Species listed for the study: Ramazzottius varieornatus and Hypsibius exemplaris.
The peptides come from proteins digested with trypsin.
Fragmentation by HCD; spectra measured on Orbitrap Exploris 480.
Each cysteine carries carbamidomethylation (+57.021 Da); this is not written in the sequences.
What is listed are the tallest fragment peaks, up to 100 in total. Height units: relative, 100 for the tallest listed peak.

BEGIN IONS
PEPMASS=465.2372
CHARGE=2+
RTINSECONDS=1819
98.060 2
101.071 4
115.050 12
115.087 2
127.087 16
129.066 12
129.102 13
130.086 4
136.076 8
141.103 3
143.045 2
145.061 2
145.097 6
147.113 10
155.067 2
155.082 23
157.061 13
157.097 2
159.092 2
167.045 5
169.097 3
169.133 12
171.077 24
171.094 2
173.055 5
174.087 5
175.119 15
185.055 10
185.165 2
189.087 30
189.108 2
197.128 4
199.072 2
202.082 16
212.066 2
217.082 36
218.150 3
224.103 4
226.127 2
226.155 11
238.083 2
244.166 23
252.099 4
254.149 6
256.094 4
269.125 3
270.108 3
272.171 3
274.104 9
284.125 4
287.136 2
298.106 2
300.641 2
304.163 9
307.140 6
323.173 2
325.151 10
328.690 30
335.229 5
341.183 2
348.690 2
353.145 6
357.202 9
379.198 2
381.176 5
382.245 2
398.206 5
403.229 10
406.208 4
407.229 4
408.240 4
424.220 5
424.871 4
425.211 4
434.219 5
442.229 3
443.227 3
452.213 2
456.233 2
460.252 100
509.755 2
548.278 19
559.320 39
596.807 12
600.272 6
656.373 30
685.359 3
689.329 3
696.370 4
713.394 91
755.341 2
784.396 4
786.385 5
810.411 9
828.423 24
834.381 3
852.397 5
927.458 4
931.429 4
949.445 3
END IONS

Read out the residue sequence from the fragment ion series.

The precursor m/z of 465.2372 at charge 2+ translates to a neutral mass of 928.460 Da.

y ladder, read from the C-terminal end, beginning with water plus a proton (19.018):
y1 175.119: +156.101 = R
y2 304.163: +129.044 = E
y3 403.229: +99.066 = V
y4 460.252: +57.023 = G
y5 559.320: +99.068 = V
y6 656.373: +97.053 = P
y7 713.394: +57.021 = G
y8 828.423: +115.029 = D
Going from the last y ion to the whole peptide (MH+): 101.04 = T

b fragments, read from the N-terminus, starting with one proton (1.007):
b2 217.082: +216.075 = possibly D + T, or E + S
b3 274.104: +57.022 = G

Peptide match TDGPVGVER; calc. mass 928.461 Da.

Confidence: almost certain
Assigned peaks: int GP-CO = 127.087; int VG-CO = 129.102; int DG-CO = 145.061; int GP = 155.082; int VG = 157.097; int PV-CO = 169.133; int DG = 173.055; y1 = 175.119; a2 = 189.087; int PV = 197.128; b2-H2O = 199.072; b2 = 217.082; int GPV = 254.149; b3-H2O = 256.094; int DGP = 270.108; b3 = 274.104; y2-NH3 = 287.136; y2 = 304.163; y6^2 = 328.690; y7-NH3^2 = 348.690; b4-H2O = 353.145; y7^2 = 357.202; y3 = 403.229; y4-NH3 = 443.227; b5-H2O = 452.213; prec-H2O^2 = 456.233; y4 = 460.252; y5 = 559.320; y6 = 656.373; y7-NH3 = 696.370; y7 = 713.394; y8-H2O = 810.411; y8 = 828.423